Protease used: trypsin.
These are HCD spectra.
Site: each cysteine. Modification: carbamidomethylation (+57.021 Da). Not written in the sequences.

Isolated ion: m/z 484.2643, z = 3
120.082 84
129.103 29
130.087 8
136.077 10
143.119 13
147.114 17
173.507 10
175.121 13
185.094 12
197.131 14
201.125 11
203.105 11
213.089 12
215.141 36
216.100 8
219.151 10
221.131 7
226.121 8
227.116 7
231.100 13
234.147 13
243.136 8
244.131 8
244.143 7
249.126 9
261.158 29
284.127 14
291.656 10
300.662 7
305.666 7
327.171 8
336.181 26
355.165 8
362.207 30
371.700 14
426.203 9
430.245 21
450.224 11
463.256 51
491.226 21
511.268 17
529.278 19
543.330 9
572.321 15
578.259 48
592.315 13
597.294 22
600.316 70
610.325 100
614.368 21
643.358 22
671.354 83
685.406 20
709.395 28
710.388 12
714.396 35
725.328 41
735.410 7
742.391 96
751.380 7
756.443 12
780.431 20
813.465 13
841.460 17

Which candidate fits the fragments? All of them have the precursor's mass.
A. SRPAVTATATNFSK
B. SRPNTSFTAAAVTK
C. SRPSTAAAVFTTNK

Answer: C

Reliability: 99%
Identified fragments: 610.325 is y5; 742.391 is b8; 120.082 is Imm-F; 671.354 is b7; 600.316 is b6; 463.256 is y4; 714.396 is a8; 362.207 is y3; 261.158 is y2; 129.103 is y1-H2O; 709.395 is y6; 336.181 is b7²⁺; 643.358 is a7; 780.431 is y7; 529.278 is b5; 147.114 is y1; 511.268 is b5-H2O; 841.460 is b9; 572.321 is a6; 371.700 is b8²⁺; 592.315 is y5-H2O; 813.465 is a9; 185.094 is internal-PS; 203.105 is internal-TT; 291.656 is b6-H2O²⁺; 249.126 is internal-FT; 244.131 is y2-NH3; 130.087 is y1-NH3; 327.171 is b7-H2O²⁺; 216.100 is internal-TN; 300.662 is b6²⁺; 244.143 is b2; 221.131 is internal-FT-CO; 227.116 is b2-NH3; 305.666 is y5²⁺